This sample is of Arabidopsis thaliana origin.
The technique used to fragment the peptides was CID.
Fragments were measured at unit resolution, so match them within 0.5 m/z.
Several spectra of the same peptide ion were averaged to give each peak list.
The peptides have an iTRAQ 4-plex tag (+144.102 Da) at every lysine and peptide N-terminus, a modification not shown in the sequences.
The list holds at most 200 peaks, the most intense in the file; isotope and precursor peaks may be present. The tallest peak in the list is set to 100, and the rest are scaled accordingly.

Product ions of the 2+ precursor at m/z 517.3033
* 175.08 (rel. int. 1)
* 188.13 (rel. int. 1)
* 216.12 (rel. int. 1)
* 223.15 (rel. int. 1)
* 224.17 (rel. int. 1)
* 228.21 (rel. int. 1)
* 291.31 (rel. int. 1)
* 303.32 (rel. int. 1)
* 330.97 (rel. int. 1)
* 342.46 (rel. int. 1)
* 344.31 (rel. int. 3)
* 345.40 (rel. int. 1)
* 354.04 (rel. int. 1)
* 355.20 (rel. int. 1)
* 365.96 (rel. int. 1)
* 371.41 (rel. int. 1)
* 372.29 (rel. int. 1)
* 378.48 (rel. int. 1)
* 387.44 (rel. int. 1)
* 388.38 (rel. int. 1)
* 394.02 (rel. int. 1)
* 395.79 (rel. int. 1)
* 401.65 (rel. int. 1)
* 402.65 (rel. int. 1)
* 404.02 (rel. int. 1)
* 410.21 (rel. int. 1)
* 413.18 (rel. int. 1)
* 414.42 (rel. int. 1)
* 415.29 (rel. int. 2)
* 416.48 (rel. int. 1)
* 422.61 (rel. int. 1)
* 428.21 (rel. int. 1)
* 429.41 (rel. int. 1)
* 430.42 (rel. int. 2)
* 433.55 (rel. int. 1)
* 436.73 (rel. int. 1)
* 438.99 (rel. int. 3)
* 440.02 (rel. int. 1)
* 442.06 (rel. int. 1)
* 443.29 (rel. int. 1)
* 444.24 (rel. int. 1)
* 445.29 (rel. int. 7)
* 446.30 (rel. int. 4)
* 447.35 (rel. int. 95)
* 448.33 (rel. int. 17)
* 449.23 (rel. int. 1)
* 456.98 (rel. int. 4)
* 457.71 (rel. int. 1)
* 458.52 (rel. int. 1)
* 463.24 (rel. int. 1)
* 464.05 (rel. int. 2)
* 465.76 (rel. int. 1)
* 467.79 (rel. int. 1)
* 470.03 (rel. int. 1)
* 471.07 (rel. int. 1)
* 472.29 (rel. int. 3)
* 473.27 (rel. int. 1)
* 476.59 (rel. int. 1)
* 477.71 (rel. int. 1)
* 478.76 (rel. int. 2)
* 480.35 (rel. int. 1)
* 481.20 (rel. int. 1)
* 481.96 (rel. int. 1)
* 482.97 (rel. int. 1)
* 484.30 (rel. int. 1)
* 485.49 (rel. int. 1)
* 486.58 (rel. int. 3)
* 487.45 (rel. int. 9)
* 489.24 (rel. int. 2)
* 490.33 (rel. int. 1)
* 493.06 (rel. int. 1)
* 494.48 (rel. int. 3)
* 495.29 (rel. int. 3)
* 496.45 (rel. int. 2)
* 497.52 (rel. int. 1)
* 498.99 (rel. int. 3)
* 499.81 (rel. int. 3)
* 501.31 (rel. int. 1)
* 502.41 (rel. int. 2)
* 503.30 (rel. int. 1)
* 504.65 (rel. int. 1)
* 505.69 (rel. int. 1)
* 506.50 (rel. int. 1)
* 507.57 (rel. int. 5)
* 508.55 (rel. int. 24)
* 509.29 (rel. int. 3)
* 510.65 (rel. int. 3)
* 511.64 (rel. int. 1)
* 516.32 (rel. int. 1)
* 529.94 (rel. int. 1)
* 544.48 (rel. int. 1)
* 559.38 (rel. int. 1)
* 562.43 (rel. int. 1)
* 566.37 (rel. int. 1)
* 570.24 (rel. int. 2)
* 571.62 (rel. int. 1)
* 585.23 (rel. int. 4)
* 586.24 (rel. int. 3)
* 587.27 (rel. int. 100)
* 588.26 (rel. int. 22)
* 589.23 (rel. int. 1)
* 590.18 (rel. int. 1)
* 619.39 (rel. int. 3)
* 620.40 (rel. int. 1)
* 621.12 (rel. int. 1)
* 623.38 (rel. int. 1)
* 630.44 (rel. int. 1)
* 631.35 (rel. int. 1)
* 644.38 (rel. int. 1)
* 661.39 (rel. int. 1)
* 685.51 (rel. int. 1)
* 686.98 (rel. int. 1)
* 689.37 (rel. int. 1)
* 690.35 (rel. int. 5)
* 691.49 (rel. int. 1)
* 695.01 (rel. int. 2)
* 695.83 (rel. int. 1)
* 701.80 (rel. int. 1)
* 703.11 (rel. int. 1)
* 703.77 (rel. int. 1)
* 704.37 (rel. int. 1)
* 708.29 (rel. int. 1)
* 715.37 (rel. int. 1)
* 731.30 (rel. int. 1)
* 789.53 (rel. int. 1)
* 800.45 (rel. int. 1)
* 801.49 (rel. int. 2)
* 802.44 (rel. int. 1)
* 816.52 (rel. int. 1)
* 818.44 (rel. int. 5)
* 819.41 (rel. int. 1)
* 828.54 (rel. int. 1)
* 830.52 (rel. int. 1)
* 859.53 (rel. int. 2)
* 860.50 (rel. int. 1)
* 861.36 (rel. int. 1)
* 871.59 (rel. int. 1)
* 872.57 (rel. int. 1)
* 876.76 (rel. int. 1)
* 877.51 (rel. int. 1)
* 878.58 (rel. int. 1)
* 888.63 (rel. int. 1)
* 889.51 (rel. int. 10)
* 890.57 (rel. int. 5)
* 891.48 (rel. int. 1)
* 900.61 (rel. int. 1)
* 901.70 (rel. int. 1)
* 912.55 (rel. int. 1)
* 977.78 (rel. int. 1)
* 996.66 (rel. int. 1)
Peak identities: 447.35 -> y(2) +KR; 619.39 -> y(4) +GD; 690.35 -> y(5) +A; 818.44 -> y(6) +Q; 344.31 -> b(2) +AQ; 415.29 -> b(3) +A; 472.29 -> b(4) +G; 587.27 -> b(5) +D; 801.49 -> y(6)-NH3; 508.55 -> precursor-H2O++; 416.48 -> b(3) isotope; 448.33 -> y(2) isotope; 473.27 -> b(4) isotope; 588.26 -> b(5) isotope; 691.49 -> y(5) isotope; 802.44 -> y(6)-NH3 isotope; 819.41 -> y(6) isotope
Call: AQAGDKR (0.99)
Chemical formula: C37[13C]6H76N14[15N]2O13
Calculated monoisotopic mass: 1032.5920 Da
Matched intensity: 64%
Bonds covered: 5 of 6
Order not fixed by the main ion series: K6-R7